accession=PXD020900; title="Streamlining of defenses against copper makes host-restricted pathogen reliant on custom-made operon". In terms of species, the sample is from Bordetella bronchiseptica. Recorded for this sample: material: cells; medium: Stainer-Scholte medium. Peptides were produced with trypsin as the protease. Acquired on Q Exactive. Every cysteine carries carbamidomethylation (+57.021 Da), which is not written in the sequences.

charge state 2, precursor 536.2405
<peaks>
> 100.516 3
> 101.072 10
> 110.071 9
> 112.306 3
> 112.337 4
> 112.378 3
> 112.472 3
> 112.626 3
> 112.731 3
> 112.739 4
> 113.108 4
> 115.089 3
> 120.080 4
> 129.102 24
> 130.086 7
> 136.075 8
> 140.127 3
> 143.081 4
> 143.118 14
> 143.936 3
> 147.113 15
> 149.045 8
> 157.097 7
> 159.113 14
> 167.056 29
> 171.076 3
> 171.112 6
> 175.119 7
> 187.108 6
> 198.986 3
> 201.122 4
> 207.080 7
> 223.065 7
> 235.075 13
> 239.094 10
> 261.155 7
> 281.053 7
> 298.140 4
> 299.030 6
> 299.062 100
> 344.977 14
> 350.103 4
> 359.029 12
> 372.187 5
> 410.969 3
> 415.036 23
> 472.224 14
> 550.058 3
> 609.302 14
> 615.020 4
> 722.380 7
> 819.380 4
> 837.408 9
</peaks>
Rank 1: M[+15.9949]SDLGYQNK (confident, 99%)
Share of listed intensity explained: 26%; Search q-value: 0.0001; Protein's organism: Bordetella bronchiseptica; Order not fixed by the main ion series: M1-S2, G5-Q7
Peak annotations:
| m/z | ion |
|---|---|
| 147.113 | y1 |
| 261.155 | y2 |
| 609.302 | y5 |
| 722.380 | y6 |
| 837.408 | y7 |
| 235.075 | b2 |
| 350.103 | b3 |
| 129.102 | y1-H2O |
| 130.086 | y1-NH3 |
| 372.187 | y3-NH3 |
| 171.076 | b2-CH4SO |
| 207.080 | a2 |
| 101.072 | Imm-Q |
| 136.075 | Imm-Y |